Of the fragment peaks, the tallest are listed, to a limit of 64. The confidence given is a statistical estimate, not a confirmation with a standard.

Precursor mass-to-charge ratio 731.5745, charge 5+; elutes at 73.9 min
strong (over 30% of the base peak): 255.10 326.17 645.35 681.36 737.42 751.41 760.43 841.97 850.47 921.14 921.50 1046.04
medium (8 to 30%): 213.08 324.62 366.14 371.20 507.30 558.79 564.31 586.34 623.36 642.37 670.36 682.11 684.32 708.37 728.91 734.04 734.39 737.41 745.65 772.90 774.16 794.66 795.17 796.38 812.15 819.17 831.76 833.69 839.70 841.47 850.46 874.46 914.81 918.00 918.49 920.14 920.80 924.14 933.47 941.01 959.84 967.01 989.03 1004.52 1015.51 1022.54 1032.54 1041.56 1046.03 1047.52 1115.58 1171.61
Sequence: DRVITTSTRTWALPTYNNHLYKQISSASTGASN (confidence 0.60) / none of these (confidence 0.40)
Matched peaks:
| m/z | ion |
|---|---|
| 371.20 | b3 |
| 751.41 | b13(2+) |
| 841.47 | b15-H2O(2+) |
| 841.97 | b15-H2O(2+) iso1 |
| 850.46 | b15(2+) |
| 874.46 | b8 |
| 920.80 | b23(3+) |
| 921.14 | b23(3+) iso1 |
| 989.03 | b17(2+) |
| 1046.03 | b18(2+) |

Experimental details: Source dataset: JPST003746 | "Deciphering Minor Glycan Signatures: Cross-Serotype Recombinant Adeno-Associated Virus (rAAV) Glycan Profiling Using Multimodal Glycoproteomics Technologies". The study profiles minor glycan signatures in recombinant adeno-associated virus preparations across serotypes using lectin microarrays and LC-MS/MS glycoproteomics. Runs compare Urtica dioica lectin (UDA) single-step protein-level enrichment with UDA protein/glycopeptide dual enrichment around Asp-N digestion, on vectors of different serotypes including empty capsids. Sample conditions: organism: adeno-associated virus (recombinant vector); material: purified recombinant AAV vector preparation. Proteolysis was carried out with Asp-N. Acquired on timsTOF fleX MALDI-2.